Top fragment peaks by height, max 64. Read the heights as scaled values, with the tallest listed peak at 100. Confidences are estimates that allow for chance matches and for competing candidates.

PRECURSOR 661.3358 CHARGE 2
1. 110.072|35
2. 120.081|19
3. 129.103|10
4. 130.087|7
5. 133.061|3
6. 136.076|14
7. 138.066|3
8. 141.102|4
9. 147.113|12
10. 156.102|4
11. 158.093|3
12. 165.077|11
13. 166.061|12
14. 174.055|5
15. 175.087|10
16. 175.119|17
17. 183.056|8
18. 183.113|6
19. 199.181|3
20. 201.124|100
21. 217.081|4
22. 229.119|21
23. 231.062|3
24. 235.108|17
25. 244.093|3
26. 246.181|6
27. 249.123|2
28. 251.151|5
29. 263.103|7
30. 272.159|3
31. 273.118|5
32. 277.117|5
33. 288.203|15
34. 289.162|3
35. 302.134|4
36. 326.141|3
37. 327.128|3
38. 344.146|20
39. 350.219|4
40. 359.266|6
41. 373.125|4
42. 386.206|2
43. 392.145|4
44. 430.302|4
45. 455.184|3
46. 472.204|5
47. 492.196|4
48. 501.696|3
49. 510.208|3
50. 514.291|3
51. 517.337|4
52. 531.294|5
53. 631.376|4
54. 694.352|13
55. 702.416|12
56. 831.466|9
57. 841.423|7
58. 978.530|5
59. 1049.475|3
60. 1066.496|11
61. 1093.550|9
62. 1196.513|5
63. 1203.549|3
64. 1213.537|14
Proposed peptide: DIDFEANSALVK
Certainty: secure
Other candidates: nothing close
Molecular formula: C58H92N14O21; Theoretical neutral mass: 1320.6561 Da; Precursor error: +0.7 ppm; Share of listed intensity explained: 52%; Taxon: Spodoptera frugiperda; Neutral mass: 1320.657 Da; Residues the ladder does not order: D1-I2
Peak labels: y1 = 147.113, y2 = 246.181, y3 = 359.266, y4 = 430.302, y5 = 517.337, y6 = 631.376, y7 = 702.416, y8 = 831.466, y9 = 978.530, y10 = 1093.550, b2 = 229.119, b3 = 344.146, y1-H2O = 129.103, y1-NH3 = 130.087, a2 = 201.124, int. DF-CO = 235.108, int. FE-CO = 249.123, int. DF = 263.103, int. SAL = 272.159, int. ANS = 273.118, int. FE = 277.117, int. NSAL = 386.206, int. DFE = 392.145, Imm-F = 120.081

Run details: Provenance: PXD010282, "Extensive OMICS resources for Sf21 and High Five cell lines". The study covers Spodoptera frugiperda and Trichoplusia ni. Sample details: strain: Sf21; material: cells; extract: tryptic peptides, high pH reversed-phase prefractionated; method: MaxQuant Andromeda peak list, HCD FTMS. Peptides were generated by digestion with trypsin. The software merged each recognised isotope cluster into one peak at charge 1.